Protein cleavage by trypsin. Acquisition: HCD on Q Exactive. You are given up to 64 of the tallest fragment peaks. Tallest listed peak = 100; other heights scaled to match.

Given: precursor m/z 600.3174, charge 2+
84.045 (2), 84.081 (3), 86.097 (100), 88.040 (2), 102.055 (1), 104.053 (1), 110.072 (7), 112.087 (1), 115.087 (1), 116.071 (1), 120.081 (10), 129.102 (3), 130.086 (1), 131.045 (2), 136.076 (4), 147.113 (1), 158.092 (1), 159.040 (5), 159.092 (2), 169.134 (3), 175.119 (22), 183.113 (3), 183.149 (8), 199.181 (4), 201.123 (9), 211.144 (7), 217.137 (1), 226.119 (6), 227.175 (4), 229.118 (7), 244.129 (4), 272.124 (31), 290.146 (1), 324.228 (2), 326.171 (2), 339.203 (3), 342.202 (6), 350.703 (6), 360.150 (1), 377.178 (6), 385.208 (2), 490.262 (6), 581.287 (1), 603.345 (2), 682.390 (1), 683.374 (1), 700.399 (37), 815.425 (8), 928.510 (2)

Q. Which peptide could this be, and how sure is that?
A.
1. [Carbamyl]-DLLDPIISDR, highly likely

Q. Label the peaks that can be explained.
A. 86.097: Imm-L/I | 88.040: Imm-D | 112.087: Imm-R-17 | 131.045: a1 | 158.092: y1-17 | 159.040: b1 | 175.119: y1 | 183.113: int(IS-18) | 183.149: int(PI-28) | 199.181: int(LL-28) | 201.123: int(IS) | 211.144: int(PI) | 227.175: int(LL) | 229.118: int(LD) | 244.129: a2 | 272.124: b2 | 290.146: y2 | 324.228: int(PII) | 326.171: int(LDP) | 342.202: int(LLD) | 350.703: y6^2 | 360.150: y3-17 | 377.178: y3 | 385.208: b3 | 490.262: y4 | 603.345: y5 | 682.390: y6-18 | 683.374: y6-17 | 700.399: y6 | 815.425: y7 | 928.510: y8

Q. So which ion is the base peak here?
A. m/z 86.097 = Imm-L/I; the immonium ion of leucine or isoleucine.

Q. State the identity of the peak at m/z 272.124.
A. Ion: b2. m/z: 272.124. Corresponds to the first 2 residues (DL), charge 1+.

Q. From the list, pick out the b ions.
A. b1, b2 and b3.